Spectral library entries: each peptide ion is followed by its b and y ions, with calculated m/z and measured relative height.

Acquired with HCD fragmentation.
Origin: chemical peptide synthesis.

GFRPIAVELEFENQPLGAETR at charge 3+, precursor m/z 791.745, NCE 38
175.119 17 y1
205.097 1 b2
276.167 32 y2
361.198 14 b3
371.224 2 b7²⁺
372.206 3 y7²⁺
405.209 7 y3
435.745 4 b8²⁺
476.246 7 y4
492.287 2 b9²⁺
533.268 33 y5
571.335 4 b5
642.372 20 b6
646.352 17 y6
741.441 21 b7
743.405 100 y7
870.483 65 b8
983.567 12 b9
985.506 20 y9
1112.610 35 b10
1114.549 12 y10
1259.678 4 b11
1261.617 8 y11
1388.721 4 b12
1390.660 2 y12
1502.764 3 b13
1503.744 1 y13
1630.822 2 b14

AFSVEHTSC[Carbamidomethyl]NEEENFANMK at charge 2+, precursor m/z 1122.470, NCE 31
147.113 35 y1
219.113 40 b2
278.153 65 y2
306.145 52 b3
392.196 98 y3
405.213 12 b4
463.233 100 y4
534.256 8 b5
610.302 48 y5
631.759 10 b11²⁺
671.315 71 b6
724.345 47 y6
760.802 16 b13²⁺
772.362 61 b7
817.823 18 b14²⁺
853.387 30 y7
855.846 80 y14²⁺
859.394 19 b8
891.357 41 b15²⁺
920.367 30 y15²⁺
969.901 10 y16²⁺
982.430 23 y8
1013.417 32 y17²⁺
1019.425 21 b9
1111.472 23 y9
1133.468 21 b10
1225.515 25 y10
1262.511 33 b11
1385.546 18 y11
1391.553 28 b12
1472.578 86 y12
1520.596 29 b13
1573.626 66 y13
1634.639 35 b14
1710.685 44 y14
1781.707 13 b15
1839.727 19 y15
1852.744 16 b16

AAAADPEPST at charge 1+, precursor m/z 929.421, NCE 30
143.081 5 b2
207.098 5 y2
214.119 10 b3
285.156 5 b4
304.150 100 y3
400.183 27 b5
433.193 2 y4
497.235 4 b6
530.246 40 y5
626.278 28 b7
645.273 7 y6
810.363 3 b9

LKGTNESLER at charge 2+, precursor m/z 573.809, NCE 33
175.119 7 y1
242.186 8 b2
304.162 2 y2
504.278 6 y4
517.267 46 y9²⁺
633.320 4 y5
747.363 8 y6
848.411 8 y7
905.432 100 y8
1033.527 3 y9